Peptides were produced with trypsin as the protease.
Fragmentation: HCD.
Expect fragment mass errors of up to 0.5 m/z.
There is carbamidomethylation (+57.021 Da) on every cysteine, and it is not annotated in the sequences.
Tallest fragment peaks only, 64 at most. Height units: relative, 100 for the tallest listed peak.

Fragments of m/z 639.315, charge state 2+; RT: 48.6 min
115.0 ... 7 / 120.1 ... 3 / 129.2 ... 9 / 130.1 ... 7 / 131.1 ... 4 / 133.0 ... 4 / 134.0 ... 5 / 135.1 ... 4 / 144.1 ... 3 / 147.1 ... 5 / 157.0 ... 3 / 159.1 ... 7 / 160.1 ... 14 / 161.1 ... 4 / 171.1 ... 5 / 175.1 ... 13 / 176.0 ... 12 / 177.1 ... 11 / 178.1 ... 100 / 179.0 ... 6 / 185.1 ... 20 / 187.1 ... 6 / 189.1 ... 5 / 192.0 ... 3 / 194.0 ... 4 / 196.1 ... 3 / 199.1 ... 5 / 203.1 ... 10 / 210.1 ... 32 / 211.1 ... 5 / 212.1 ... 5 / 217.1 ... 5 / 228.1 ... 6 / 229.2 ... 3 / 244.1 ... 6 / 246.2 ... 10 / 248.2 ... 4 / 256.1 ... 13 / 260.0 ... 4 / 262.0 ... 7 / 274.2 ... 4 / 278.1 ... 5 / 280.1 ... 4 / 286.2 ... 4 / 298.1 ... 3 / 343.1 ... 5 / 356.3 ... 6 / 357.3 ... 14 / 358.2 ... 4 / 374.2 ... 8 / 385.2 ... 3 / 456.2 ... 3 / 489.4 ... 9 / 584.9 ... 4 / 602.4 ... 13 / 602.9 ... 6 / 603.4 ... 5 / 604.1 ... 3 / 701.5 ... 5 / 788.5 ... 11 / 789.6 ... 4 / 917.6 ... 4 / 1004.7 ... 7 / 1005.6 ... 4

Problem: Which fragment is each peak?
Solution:
  129.2 y1-H2O
  147.1 y1
  175.1 a2
  185.1 b2-H2O
  203.1 b2
  246.2 y2
  256.1 b3-H2O
  274.2 b3
  343.1 b4-H2O
  356.3 y3-H2O
  357.3 y3-NH3
  358.2 y3-NH3 isotope
  374.2 y3
  489.4 y4
  602.4 y5
  701.5 y6
  788.5 y7
  789.6 y7 isotope
  917.6 y8

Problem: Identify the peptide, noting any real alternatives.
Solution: DSASESVLDQVK, probability 99%